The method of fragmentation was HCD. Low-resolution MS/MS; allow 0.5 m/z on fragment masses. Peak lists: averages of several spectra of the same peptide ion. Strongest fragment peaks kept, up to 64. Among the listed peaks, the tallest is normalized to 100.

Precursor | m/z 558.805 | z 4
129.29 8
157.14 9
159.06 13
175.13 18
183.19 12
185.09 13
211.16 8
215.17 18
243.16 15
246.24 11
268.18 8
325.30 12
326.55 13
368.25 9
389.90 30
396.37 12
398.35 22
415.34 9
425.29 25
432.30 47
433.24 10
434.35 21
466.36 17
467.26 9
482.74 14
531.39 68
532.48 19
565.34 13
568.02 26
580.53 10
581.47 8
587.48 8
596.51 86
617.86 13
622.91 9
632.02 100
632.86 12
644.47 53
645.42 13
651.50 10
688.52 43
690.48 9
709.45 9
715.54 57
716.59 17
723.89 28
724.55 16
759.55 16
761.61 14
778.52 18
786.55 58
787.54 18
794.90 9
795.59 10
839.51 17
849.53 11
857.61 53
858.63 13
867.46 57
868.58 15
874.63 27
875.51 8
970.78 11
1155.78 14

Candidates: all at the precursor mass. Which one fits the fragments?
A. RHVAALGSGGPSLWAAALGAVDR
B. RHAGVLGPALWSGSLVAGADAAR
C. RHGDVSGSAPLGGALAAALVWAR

Candidate C, RHGDVSGSAPLGGALAAALVWAR. Number of matched b and y ions: 6 for A, 9 for B and 25 for C.

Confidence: 99%
Peaks accounted for: 129.29 (a(1)+), 157.14 (y(1)-H2O+), 159.06 (immonium W), 175.13 (y(1)+), 246.24 (y(2)+), 432.30 (y(3)+), 433.24 (y(3)+ isotope), 434.35 (b(9)++), 466.36 (b(4)+), 531.39 (y(4)+), 532.48 (y(4)+ isotope), 565.34 (b(5)+), 568.02 (b(12)++), 587.48 (b(13)-H2O++), 596.51 (b(13)++), 622.91 (b(14)-H2O++), 632.02 (b(14)++), 644.47 (y(5)+), 645.42 (y(5)+ isotope), 688.52 (b(15)++), 709.45 (b(7)+), 715.54 (y(6)+), 716.59 (y(6)+ isotope), 723.89 (b(16)++), 759.55 (b(17)++), 778.52 (b(8)-H2O+), 786.55 (y(7)+), 787.54 (y(7)+ isotope), 794.90 (b(18)++), 839.51 (a(9)+ or y(8)-H2O+), 849.53 (b(9)-H2O+), 857.61 (y(8)+), 858.63 (y(8)+ isotope), 867.46 (b(9)+), 868.58 (b(9)+ isotope), 1155.78 (y(12)+)